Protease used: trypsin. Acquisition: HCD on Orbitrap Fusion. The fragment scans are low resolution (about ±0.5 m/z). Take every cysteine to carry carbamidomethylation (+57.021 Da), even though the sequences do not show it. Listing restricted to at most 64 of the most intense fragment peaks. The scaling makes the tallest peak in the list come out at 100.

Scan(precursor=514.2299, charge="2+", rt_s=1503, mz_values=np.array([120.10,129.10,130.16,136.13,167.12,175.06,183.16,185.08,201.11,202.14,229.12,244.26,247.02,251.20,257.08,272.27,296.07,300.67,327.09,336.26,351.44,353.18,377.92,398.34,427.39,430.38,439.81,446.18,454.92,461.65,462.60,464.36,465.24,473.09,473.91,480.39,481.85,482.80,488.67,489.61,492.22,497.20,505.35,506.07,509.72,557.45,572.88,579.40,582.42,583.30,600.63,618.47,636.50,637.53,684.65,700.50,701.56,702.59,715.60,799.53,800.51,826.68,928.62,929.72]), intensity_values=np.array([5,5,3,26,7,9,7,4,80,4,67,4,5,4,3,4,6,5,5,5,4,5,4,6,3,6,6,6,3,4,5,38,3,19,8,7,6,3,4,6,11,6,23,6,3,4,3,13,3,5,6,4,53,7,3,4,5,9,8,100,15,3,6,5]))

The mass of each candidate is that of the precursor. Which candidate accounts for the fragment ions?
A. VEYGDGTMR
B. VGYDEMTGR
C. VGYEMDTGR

Answer: A (VEYGDGTMR). How many b and y ions does each candidate match? 7 for A, 3 for B and 4 for C.

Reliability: 99%
Fragment annotation:
ion	m/z
y7+	799.53
a2+	201.11
b2+	229.12
y6+	636.50
y4+	464.36
imm Y	136.13
parent-H2O++	505.35
y7+ 13C	800.51
y5+	579.40
y1+	175.06
y6+ 13C	637.53
y8+	928.62
y8+ 13C	929.72
y6-H2O+	618.47
y4+ 13C	465.24